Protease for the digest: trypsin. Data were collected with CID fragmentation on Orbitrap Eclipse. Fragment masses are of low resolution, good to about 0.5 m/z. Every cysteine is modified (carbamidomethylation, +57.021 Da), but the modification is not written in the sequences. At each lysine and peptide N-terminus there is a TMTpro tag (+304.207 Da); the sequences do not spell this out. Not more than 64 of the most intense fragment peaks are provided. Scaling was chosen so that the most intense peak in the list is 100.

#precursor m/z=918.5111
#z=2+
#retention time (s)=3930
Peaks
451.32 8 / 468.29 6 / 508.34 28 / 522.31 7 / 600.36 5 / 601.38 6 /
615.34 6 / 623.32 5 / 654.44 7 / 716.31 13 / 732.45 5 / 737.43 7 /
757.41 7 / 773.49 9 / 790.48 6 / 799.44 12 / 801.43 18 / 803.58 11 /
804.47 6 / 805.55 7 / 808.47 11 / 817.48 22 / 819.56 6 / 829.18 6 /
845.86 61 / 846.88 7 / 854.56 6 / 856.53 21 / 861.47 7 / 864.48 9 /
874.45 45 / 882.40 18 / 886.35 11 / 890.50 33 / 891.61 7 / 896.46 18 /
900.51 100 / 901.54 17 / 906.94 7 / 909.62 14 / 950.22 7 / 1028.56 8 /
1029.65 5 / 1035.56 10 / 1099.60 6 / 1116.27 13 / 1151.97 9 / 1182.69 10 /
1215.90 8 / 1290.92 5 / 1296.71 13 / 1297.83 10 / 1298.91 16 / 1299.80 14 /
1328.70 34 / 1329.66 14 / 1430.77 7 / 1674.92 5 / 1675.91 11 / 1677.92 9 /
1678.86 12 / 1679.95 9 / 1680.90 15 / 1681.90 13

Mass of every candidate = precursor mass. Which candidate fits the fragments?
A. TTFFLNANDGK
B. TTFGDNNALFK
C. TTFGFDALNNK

It's A: TTFFLNANDGK.

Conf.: 99%
Fragment assignments: 451.32 [y1], 508.34 [y2], 623.32 [y3], 737.43 [y4], 808.47 [y5], 1035.56 [y7], 1182.69 [y8], 1430.77 [y10], 716.31 [y10^2], 654.44 [b3], 801.43 [b4], 1028.56 [b6], 1099.60 [b7], 1328.70 [b9], 790.48 [y5-H2O], 896.46 [b5-H2O], 773.49 [a4], 909.62 [p-H2O^2], 1029.65 [b6+i]